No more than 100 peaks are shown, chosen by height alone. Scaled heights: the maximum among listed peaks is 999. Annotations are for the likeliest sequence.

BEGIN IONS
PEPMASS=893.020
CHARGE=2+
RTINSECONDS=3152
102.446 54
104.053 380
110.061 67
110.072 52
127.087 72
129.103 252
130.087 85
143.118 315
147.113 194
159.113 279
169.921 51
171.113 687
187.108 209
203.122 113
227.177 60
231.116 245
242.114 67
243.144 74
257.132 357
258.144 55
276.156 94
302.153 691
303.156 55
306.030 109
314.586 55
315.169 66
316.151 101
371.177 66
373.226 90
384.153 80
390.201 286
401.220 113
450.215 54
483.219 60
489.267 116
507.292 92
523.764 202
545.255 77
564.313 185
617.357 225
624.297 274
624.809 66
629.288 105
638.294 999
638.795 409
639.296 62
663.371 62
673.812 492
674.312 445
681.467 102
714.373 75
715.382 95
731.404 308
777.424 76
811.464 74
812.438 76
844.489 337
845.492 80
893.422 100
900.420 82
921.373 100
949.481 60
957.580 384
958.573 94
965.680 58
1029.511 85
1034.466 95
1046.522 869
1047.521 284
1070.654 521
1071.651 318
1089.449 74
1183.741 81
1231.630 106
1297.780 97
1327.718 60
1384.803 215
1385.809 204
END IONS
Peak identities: 147.113 -> y1 | 276.156 -> y2 | 390.201 -> y3 | 489.267 -> y4 | 617.357 -> y5 | 731.404 -> y6 | 844.489 -> y7 | 957.580 -> y8 | 1070.654 -> y9 | 1183.741 -> y10 | 1297.780 -> y11 | 1384.803 -> y12 | 171.113 -> b2 | 302.153 -> b3 | 401.220 -> b4 | 715.382 -> b7 | 129.103 -> y1-H2O | 130.087 -> y1-NH3 | 258.144 -> y2-H2O | 714.373 -> y6-NH3 | 811.464 -> b15-NH3++ | 143.118 -> a2 | 373.226 -> a4 | 159.113 -> int(VS-CO) | 187.108 -> int(VS) | 203.122 -> int(VM-CO) | 227.177 -> int(IL) | 231.116 -> int(VM) | 243.144 -> int(NK) | 315.169 -> int(SNI) | 104.053 -> imm(M) | 303.156 -> b3 isotope | 845.492 -> y7 isotope | 1071.651 -> y9 isotope | 1385.809 -> y12 isotope
Candidate peptides:
1. AVMVSNILLINKVNEK (0.99)
Mods: none
Calculated mass: 1784.0230 Da
Species: Homo sapiens
Neutral mass: 1784.025 Da

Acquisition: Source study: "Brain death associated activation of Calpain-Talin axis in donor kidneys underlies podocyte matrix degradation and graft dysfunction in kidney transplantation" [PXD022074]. The biological source of the sample is Homo sapiens. Biopsies homogenised in RIPA with inhibitors; pools of five per outcome separated by SDS-PAGE, lanes cut into horizontal slices, in-gel reduction, alkylation and trypsin digestion; nano-UHPLC-MS/MS on Q Exactive HF, label-free. Experimental condition: run type: fraction series; material: kidney cortex biopsy, pooled; fraction: gel slice 14. Enzyme used for proteolysis: trypsin. Tandem mass spectra were obtained on Q Exactive HF.